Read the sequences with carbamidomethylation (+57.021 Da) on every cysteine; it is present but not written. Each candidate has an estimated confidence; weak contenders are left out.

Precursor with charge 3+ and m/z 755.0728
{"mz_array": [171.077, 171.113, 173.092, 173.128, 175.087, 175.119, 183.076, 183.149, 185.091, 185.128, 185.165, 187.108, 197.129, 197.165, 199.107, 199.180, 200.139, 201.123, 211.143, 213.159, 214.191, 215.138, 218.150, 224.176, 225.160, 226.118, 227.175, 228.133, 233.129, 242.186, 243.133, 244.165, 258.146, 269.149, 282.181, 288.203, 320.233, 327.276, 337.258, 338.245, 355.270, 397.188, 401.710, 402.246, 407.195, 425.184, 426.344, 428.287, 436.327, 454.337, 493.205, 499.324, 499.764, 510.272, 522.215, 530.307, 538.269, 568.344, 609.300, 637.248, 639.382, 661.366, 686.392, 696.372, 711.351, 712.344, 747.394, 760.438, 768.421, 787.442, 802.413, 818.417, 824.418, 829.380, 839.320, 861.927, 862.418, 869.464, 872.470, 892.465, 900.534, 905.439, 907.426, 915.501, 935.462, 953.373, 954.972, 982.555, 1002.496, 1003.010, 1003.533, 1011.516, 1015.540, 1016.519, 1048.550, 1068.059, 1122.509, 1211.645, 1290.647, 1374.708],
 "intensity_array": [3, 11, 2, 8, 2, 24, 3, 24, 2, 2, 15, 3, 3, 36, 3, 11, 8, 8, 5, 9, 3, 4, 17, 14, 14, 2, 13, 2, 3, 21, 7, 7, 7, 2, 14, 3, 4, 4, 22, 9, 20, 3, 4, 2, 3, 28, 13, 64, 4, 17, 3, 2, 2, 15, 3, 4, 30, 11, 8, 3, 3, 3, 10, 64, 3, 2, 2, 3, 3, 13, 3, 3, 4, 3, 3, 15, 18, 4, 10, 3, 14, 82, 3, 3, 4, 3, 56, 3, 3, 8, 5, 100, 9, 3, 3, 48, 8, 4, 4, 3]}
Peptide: KLLVSSEDYGRDLTGVQNLR
Conf.: confident
Lower-ranked matches: none
Modifications: none; Intensity explained: 63%; Backbone bonds with an ion: 13 of 19; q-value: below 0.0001; Protein match: Spectrin alpha chain, non-erythrocytic 1 (Sptan1, P16546); Stretches of unproven order: S6-D8, Y9-D12, G15-V16
What each peak is:
175.119: y1
288.203: y2
402.246: y3
530.307: y4
686.392: y6
787.442: y7
900.534: y8
696.372: y12^2+
861.927: y15^2+
905.439: y16^2+
954.972: y17^2+
1011.516: y18^2+
1068.059: y19^2+
242.186: b2
355.270: b3
454.337: b4
872.470: b8
499.764: y9-NH3^2+
1211.645: y11-NH3
1374.708: y12-NH3
1003.010: y18-NH3^2+
224.176: b2-H2O
225.160: b2-NH3
337.258: b3-H2O
338.245: b3-NH3
436.327: b4-H2O
538.269: b10-NH3^2+
214.191: a2
327.276: a3
426.344: a4
185.165: int LV-CO
187.108: int VS
197.129: int LT-H2O
199.180: int LL-CO
200.139: int VQ-CO
213.159: int LV
215.138: int LT
227.175: int LL
228.133: int VQ
258.146: int TGV

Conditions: The sample comes from Mus musculus. Sample details: material: whole brain lysate immunoprecipitate; treatment: anti-Gαo IP, GDP; dose: 100 µM nucleotide; extract: gel plug in-gel tryptic digest. Proteolytic enzyme: trypsin. Mass spectrometer: Q Exactive Plus.